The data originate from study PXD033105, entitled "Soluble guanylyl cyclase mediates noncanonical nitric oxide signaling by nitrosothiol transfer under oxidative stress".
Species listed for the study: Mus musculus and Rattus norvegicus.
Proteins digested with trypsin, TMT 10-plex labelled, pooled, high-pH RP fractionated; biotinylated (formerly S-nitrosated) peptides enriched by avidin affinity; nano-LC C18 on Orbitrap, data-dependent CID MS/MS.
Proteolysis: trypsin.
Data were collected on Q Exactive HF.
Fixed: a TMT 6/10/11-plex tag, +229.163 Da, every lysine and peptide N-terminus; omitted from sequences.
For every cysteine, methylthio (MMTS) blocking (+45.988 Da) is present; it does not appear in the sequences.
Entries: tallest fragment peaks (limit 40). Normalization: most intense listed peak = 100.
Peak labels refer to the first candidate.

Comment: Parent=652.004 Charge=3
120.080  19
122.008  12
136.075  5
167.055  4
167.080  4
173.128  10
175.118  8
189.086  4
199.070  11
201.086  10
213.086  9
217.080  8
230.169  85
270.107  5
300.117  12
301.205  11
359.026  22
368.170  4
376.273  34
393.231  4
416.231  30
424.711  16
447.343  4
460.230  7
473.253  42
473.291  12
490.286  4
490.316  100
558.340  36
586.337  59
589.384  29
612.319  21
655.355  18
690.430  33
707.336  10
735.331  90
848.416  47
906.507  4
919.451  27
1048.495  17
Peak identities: 189.086 (internal ES-CO), 199.070 (internal ES-H2O), 201.086 (internal AE), 217.080 (internal ES), 230.169 (tag ion), 301.205 (b1), 376.273 (y1), 416.231 (b2), 473.253 (b3), 473.291 (y2-NH3), 490.316 (y2), 558.340 (a4), 586.337 (b4), 589.384 (y3), 690.430 (y4), 707.336 (a5), 735.331 (b5), 848.416 (b6), 906.507 (y6), 919.451 (b7), 1048.495 (b8)
Rank 1: ADGLCLAESETVNK (prob. 0.99)
Modifications: only the fixed ones
Elemental formula: C76[13C]8H142N18[15N]2O28S2
Theoretical neutral mass: 1952.9953 Da
Explained intensity: 79%
Precursor neutral mass: 1952.990 Da
Residues the ladder does not order: S9-E10